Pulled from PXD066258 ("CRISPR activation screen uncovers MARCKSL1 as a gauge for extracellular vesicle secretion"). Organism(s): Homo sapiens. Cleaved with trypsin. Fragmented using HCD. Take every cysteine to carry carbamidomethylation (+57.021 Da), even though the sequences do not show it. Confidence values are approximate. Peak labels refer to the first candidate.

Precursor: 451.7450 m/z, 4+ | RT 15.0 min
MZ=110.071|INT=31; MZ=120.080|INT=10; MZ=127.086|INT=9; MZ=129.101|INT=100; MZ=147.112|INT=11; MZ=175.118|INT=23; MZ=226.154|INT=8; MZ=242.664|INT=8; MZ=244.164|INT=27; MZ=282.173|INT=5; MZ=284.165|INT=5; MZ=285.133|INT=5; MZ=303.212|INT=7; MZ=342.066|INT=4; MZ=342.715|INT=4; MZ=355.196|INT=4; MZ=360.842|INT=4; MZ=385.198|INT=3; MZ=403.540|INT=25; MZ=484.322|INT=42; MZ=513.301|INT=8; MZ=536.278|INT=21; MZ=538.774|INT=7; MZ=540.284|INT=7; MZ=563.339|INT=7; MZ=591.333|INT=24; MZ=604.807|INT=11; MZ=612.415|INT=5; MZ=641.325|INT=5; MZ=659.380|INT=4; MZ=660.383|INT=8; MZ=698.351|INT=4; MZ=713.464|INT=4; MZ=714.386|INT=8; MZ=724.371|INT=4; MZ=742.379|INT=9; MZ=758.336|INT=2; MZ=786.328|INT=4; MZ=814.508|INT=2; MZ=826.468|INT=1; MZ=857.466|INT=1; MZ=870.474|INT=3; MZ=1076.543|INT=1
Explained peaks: {"147.112": "y1", "244.164": "y2", "513.301": "y5", "857.466": "y8", "724.371": "y14++", "591.333": "b5", "1076.543": "b10", "538.774": "b10++", "129.101": "y1-H2O", "226.154": "y2-H2O", "563.339": "a5", "110.071": "immonium H"}
Rank 1: ISRPHPSTAESKAPTPK
Conf.: 90%
Chemical formula: C78H130N24O25
Calculated mass: 1802.9639 Da
Mass error: -7.2 ppm
Intensity explained: 47%
Backbone bonds with an ion: 7 of 16
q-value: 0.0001
Protein match: La-related protein 4 (LARP4, Q71RC2)
Organism: Homo sapiens
Measured neutral mass: 1802.951 Da